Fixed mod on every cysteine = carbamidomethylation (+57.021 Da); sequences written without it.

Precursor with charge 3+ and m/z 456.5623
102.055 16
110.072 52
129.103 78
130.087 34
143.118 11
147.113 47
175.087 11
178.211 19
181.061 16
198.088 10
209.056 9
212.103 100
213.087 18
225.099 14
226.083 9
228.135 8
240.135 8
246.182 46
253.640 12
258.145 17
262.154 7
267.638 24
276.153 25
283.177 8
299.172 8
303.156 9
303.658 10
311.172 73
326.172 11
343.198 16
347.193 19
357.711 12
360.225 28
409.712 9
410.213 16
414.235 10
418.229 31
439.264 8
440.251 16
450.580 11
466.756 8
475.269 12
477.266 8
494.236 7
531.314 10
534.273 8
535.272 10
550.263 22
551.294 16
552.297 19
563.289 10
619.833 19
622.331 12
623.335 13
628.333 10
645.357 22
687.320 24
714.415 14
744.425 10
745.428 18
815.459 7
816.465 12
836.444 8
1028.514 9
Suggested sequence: QNPDLIHSNW(ox)K (99%)
Molecular formula: C60H90N18O19 | Precursor mass error: +1.5 ppm | Backbone bonds with an ion: 5 of 10 | Residues the ladder does not order: Q1-N2, D4-I6, S8-W10
Fragment ions:
ion	m/z
y1	147.11
y4	550.26
y5	687.32
y8	1028.51
y9++	563.29
b7++	409.71
y1-H2O	129.10
y1-NH3	130.09
b2-H2O	225.10
b2-NH3	226.08
imm H	110.07

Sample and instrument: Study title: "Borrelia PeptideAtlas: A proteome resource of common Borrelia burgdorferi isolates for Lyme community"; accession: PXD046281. Source organism: Borreliella burgdorferi. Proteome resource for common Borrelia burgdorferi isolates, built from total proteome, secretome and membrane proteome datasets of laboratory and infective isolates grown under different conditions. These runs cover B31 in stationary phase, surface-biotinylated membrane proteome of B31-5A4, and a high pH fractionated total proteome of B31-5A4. The sample: run type: fraction series; strain: B31-5A4; extract: total proteome, high pH reversed-phase fractionation; fraction: fraction 2.